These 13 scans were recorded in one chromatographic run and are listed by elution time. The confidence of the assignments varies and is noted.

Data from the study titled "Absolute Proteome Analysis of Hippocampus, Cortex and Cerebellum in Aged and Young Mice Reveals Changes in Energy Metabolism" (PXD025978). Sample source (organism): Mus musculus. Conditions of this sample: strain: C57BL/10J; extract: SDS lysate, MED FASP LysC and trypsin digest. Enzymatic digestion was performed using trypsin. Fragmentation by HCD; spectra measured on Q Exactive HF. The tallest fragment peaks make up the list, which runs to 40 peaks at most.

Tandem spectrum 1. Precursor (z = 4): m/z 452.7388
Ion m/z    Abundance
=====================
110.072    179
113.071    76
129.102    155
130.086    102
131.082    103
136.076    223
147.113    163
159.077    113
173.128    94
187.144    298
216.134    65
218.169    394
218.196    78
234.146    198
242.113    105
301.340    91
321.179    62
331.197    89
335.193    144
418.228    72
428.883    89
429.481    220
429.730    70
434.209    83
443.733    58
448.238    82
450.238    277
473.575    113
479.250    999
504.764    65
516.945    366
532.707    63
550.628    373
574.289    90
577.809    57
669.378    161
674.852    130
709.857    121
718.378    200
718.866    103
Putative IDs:
- GTTISPSRHAMPGSRPR | 0.90
Intensity explained: 52%
Backbone bonds with an ion: 6 of 16
Species: Mus musculus
Measured neutral mass: 1806.926 Da
Assignments: 669.378 -> y6, 335.193 -> y6^2, 674.852 -> y12^2, 450.238 -> y12^3, 718.378 -> y13^2, 479.250 -> y13^3, 516.945 -> y14^3, 550.628 -> y15^3, 159.077 -> b2, 504.764 -> b10^2, 709.857 -> y13-NH3^2, 242.113 -> b3-H2O, 131.082 -> a2, 448.238 -> prec-H2O^4, 110.072 -> imm. H

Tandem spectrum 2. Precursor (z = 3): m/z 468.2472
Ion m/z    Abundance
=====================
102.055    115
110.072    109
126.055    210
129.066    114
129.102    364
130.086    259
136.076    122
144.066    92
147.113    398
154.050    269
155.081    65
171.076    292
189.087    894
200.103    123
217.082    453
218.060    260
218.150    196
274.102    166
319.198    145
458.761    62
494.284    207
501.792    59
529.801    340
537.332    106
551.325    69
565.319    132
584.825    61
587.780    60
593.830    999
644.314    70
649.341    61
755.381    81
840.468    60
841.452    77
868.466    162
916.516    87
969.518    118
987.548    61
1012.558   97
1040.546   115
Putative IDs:
- SEGAAAAERGAITAK | 0.99
Intensity explained: 67%
Backbone bonds with an ion: 8 of 14
Species: Mus musculus
Measured neutral mass: 1401.720 Da
Assignments: 147.113 -> y1, 218.150 -> y2, 319.198 -> y3, 916.516 -> y9, 458.761 -> y9^2, 494.284 -> y10^2, 529.801 -> y11^2, 565.319 -> y12^2, 593.830 -> y13^2, 217.082 -> b2, 274.102 -> b3, 129.102 -> y1-H2O, 130.086 -> y1-NH3, 584.825 -> y13-H2O^2, 649.341 -> y14-H2O^2, 189.087 -> a2, 129.066 -> GA internal, 200.103 -> GAA internal, 102.055 -> imm. E

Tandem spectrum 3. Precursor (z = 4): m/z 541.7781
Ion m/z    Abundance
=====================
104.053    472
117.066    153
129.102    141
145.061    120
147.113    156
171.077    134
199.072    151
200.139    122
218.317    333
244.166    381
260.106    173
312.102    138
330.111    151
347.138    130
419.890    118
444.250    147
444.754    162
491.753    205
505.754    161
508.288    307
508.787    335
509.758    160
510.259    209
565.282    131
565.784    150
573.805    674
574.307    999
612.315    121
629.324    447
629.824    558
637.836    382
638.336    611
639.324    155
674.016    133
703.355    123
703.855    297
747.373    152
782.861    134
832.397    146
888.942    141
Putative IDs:
- GSPEQQRHPHPGSSPEVLPK | 0.60
Measured neutral mass: 2163.083 Da
Assignments: 147.113 -> y1, 244.166 -> y2, 574.307 -> y11^2, 674.016 -> y18^3, 145.061 -> b2, 129.102 -> y1-H2O, 117.066 -> a2, 639.324 -> PEQQR internal

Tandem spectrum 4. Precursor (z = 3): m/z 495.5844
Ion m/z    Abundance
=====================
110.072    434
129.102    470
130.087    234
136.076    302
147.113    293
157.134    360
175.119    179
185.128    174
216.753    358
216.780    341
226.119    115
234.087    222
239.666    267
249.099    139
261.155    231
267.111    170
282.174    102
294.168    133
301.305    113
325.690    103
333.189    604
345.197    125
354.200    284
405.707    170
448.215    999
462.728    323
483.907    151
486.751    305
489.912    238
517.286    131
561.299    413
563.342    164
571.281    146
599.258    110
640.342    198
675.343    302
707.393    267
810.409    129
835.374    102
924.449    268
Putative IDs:
- HRVIGSGCNLDSAR | 0.99
Intensity explained: 53%
Backbone bonds with an ion: 9 of 13
Species: Mus musculus
Measured neutral mass: 1483.731 Da
Assignments: 175.119 -> y1, 333.189 -> y3, 448.215 -> y4, 561.299 -> y5, 675.343 -> y6, 835.374 -> y8, 294.168 -> b2, 563.342 -> b5, 282.174 -> b5^2, 325.690 -> b6^2, 707.393 -> b7, 354.200 -> b7^2, 810.409 -> b8, 405.707 -> b8^2, 924.449 -> b9, 462.728 -> b9^2, 345.197 -> b7-H2O^2, 489.912 -> prec-NH3^3, 110.072 -> imm. H

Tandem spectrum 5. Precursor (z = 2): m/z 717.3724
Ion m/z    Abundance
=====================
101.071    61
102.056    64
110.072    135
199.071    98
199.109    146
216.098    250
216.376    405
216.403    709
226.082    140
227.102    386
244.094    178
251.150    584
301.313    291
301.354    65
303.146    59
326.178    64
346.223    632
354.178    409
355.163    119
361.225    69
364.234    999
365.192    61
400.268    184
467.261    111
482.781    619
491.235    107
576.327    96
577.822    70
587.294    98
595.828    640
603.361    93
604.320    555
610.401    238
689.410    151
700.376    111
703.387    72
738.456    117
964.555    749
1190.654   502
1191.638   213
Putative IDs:
- NEPEPEQPIPRK | 0.90
Intensity explained: 37%
Backbone bonds with an ion: 5 of 11
Species: Mus musculus
Measured neutral mass: 1432.730 Da
Assignments: 400.268 -> y3, 610.401 -> y5, 738.456 -> y6, 964.555 -> y8, 482.781 -> y8^2, 1190.654 -> y10, 595.828 -> y10^2, 244.094 -> b2, 361.225 -> y6-NH3^2, 226.082 -> b2-H2O, 216.098 -> a2, 355.163 -> PEQ internal, 101.071 -> imm. Q, 102.056 -> imm. E

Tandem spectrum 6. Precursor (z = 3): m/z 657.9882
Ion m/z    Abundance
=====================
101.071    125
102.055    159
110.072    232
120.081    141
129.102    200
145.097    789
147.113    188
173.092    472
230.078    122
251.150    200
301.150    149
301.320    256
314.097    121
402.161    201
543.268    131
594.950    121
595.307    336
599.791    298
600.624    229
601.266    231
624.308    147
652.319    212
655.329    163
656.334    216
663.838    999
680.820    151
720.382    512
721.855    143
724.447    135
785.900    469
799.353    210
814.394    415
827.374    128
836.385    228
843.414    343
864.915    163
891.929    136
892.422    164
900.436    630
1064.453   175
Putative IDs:
- TANDMIHAENMRLGRDK | 0.90
Intensity explained: 63%
Backbone bonds with an ion: 8 of 16
Species: Mus musculus
Measured neutral mass: 1970.943 Da
Assignments: 147.113 -> y1, 595.307 -> y10^2, 663.838 -> y11^2, 720.382 -> y12^2, 785.900 -> y13^2, 843.414 -> y14^2, 900.436 -> y15^2, 600.624 -> y15^3, 624.308 -> y16^3, 173.092 -> b2, 402.161 -> b4, 129.102 -> y1-H2O, 655.329 -> y11-NH3^2, 891.929 -> y15-NH3^2, 145.097 -> a2, 230.078 -> ND internal, 251.150 -> IH internal, 102.055 -> imm. E, 110.072 -> imm. H

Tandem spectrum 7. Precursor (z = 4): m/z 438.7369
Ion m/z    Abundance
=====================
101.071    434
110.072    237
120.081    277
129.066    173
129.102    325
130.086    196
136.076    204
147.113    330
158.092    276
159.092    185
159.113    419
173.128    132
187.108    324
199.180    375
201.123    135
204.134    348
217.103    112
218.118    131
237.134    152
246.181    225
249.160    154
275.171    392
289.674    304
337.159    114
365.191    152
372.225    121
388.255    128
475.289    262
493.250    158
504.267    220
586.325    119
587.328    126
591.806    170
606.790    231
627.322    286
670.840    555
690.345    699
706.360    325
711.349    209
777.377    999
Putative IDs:
- LLNASAYRLQSECRK | 0.90
Intensity explained: 30%
Backbone bonds with an ion: 5 of 14
Species: Mus musculus
Measured neutral mass: 1750.918 Da
Assignments: 147.113 -> y1, 591.806 -> y9^2, 627.322 -> y10^2, 670.840 -> y11^2, 706.360 -> y12^2, 129.102 -> y1-H2O, 130.086 -> y1-NH3, 199.180 -> a2, 101.071 -> imm. Q, 136.076 -> imm. Y
Likely interfering peptide: GAVHQLCQSLAGK, 3+, precursor 437.90. Ions: 129.066 -> b2, 204.134 -> y2, 275.171 -> y3, 365.191 -> b4, 388.255 -> y4, 475.289 -> y5, 493.250 -> b5

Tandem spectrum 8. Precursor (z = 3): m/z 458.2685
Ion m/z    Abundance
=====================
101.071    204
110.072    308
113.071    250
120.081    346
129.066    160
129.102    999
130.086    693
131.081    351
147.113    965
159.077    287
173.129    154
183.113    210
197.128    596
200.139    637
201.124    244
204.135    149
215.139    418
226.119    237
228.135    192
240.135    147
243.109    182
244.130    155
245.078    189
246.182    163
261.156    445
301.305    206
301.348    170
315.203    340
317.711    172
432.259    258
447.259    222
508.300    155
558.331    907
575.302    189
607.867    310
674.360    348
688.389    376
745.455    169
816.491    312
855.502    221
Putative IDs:
- GTVGGRLATISVNK | 0.90
Intensity explained: 42%
Backbone bonds with an ion: 5 of 13
Species: Mus musculus
Measured neutral mass: 1371.784 Da
Assignments: 147.113 -> y1, 261.156 -> y2, 131.081 -> y2^2, 447.259 -> y4, 558.331 -> y11^2, 607.867 -> y12^2, 159.077 -> b2, 129.102 -> y1-H2O, 130.086 -> y1-NH3, 244.130 -> y2-NH3, 240.135 -> b3-H2O

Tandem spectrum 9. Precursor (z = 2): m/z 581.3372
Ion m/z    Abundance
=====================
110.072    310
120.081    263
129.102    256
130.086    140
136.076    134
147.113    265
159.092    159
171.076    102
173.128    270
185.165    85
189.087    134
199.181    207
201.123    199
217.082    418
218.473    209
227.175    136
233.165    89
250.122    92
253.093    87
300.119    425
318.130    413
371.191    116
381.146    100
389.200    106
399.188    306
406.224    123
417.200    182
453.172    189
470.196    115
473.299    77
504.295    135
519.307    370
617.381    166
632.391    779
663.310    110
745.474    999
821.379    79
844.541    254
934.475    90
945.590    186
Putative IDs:
- TDTVIILCRK | 0.99
Intensity explained: 70%
Backbone bonds with an ion: 7 of 9
Species: Mus musculus
Measured neutral mass: 1160.660 Da
Assignments: 147.113 -> y1, 406.224 -> y3, 519.307 -> y4, 632.391 -> y5, 745.474 -> y6, 844.541 -> y7, 945.590 -> y8, 473.299 -> y8^2, 217.082 -> b2, 318.130 -> b3, 417.200 -> b4, 129.102 -> y1-H2O, 130.086 -> y1-NH3, 389.200 -> y3-NH3, 300.119 -> b3-H2O, 399.188 -> b4-H2O, 189.087 -> a2, 173.128 -> TV-CO internal, 199.181 -> II-CO internal, 201.123 -> TV internal, 227.175 -> II internal

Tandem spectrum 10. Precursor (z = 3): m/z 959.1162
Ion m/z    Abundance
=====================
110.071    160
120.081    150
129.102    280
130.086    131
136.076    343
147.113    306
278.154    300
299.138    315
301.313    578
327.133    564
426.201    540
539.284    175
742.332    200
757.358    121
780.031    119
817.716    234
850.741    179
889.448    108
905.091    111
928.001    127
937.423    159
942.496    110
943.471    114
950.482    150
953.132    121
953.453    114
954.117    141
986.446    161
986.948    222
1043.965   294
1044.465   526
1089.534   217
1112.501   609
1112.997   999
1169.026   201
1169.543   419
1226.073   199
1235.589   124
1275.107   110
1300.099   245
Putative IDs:
- YYVLLHDVTSGDEQRAESIYEEMK | 0.90
Intensity explained: 64%
Backbone bonds with an ion: 8 of 23
Species: Mus musculus
Measured neutral mass: 2874.327 Da
Assignments: 147.113 -> y1, 278.154 -> y2, 986.446 -> y17^2, 1043.965 -> y18^2, 1112.501 -> y19^2, 1169.026 -> y20^2, 1275.107 -> y22^2, 327.133 -> b2, 426.201 -> b3, 539.284 -> b4, 129.102 -> y1-H2O, 130.086 -> y1-NH3, 1226.073 -> b21-H2O^2, 299.138 -> a2, 953.453 -> prec-NH3^3, 110.071 -> imm. H, 136.076 -> imm. Y, 986.948 -> y17^2 isotope, 1044.465 -> y18^2 isotope, 1112.997 -> y19^2 isotope

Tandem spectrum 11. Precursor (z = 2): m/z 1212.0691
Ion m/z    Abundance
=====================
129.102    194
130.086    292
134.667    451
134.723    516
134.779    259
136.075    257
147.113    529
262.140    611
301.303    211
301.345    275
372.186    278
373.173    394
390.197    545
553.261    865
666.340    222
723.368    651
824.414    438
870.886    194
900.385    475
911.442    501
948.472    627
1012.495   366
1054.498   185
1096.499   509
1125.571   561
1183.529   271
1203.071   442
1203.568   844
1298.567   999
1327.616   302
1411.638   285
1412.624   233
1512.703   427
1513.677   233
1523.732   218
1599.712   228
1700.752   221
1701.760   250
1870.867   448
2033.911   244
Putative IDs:
- (-17.03)-QGFPDRESPVSDLTSTGLYQDK | 0.99
Intensity explained: 86%
Backbone bonds with an ion: 15 of 21
Species: Mus musculus
Measured neutral mass: 2422.124 Da
Assignments: 147.113 -> y1, 262.140 -> y2, 390.197 -> y3, 553.261 -> y4, 666.340 -> y5, 723.368 -> y6, 824.414 -> y7, 911.442 -> y8, 1012.495 -> y9, 1125.571 -> y10, 1327.616 -> y12, 1523.732 -> y14, 948.472 -> y17^2, 1054.498 -> y19^2, 900.385 -> b8, 1096.499 -> b10, 1183.529 -> b11, 1298.567 -> b12, 1411.638 -> b13, 1512.703 -> b14, 1599.712 -> b15, 1700.752 -> b16, 1870.867 -> b18, 2033.911 -> b19, 129.102 -> y1-H2O, 130.086 -> y1-NH3, 372.186 -> y3-H2O, 373.173 -> y3-NH3, 870.886 -> b17-NH3^2, 1203.071 -> prec-H2O^2, 1203.568 -> prec-NH3^2, 136.075 -> imm. Y, 1701.760 -> b16 isotope

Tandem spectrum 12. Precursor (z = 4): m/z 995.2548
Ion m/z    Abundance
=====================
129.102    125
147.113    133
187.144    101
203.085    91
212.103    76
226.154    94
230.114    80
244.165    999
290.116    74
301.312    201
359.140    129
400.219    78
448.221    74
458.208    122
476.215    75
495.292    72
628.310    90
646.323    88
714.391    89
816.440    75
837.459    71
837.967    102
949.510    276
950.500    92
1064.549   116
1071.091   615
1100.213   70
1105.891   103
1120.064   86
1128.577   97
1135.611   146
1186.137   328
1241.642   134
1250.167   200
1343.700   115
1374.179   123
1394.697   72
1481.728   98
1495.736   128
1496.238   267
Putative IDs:
- AMSSVGIQTISDCSVQTEPEQLPRVSPAIHITAATDPK | 0.90
Intensity explained: 79%
Backbone bonds with an ion: 14 of 37
Species: Mus musculus
Measured neutral mass: 3976.990 Da
Assignments: 147.113 -> y1, 244.165 -> y2, 816.440 -> y8, 837.459 -> y16^2, 1071.091 -> y20^2, 714.391 -> y20^3, 1135.611 -> y21^2, 1186.137 -> y22^2, 1250.167 -> y23^2, 1394.697 -> y26^2, 1495.736 -> y28^2, 203.085 -> b2, 290.116 -> b3, 476.215 -> b5, 646.323 -> b7, 129.102 -> y1-H2O, 226.154 -> y2-H2O, 400.219 -> y8-NH3^2, 949.510 -> y18-NH3^2, 1241.642 -> y23-NH3^2, 359.140 -> b4-H2O, 458.208 -> b5-H2O, 628.310 -> b7-H2O, 448.221 -> a5, 212.103 -> QT-H2O internal, 230.114 -> QT internal, 837.967 -> y16^2 isotope, 1496.238 -> y28^2 isotope

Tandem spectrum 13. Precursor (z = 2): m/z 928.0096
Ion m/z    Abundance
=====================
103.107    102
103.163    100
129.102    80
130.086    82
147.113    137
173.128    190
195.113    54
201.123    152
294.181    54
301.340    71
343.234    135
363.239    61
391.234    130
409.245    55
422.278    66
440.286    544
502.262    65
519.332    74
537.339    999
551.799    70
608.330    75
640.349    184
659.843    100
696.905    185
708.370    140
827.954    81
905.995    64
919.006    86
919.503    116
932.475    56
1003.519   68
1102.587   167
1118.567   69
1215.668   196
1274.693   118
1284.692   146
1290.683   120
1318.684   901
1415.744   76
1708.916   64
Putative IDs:
- TVFDEAIRAVLCPPPVK | 0.98
Intensity explained: 85%
Backbone bonds with an ion: 10 of 16
Measured neutral mass: 1854.005 Da
Assignments: 147.113 -> y1, 343.234 -> y3, 440.286 -> y4, 537.339 -> y5, 640.349 -> y6, 696.905 -> y13^2, 827.954 -> y15^2, 201.123 -> b2, 932.475 -> b8, 1003.519 -> b9, 502.262 -> b9^2, 1102.587 -> b10, 551.799 -> b10^2, 1215.668 -> b11, 1318.684 -> b12, 659.843 -> b12^2, 1415.744 -> b13, 708.370 -> b13^2, 1708.916 -> b16, 129.102 -> y1-H2O, 130.086 -> y1-NH3, 422.278 -> y4-H2O, 173.128 -> a2, 1290.683 -> a12, 919.006 -> prec-H2O^2, 919.503 -> prec-NH3^2, 195.113 -> PP internal, 294.181 -> PPV internal, 391.234 -> PPPV internal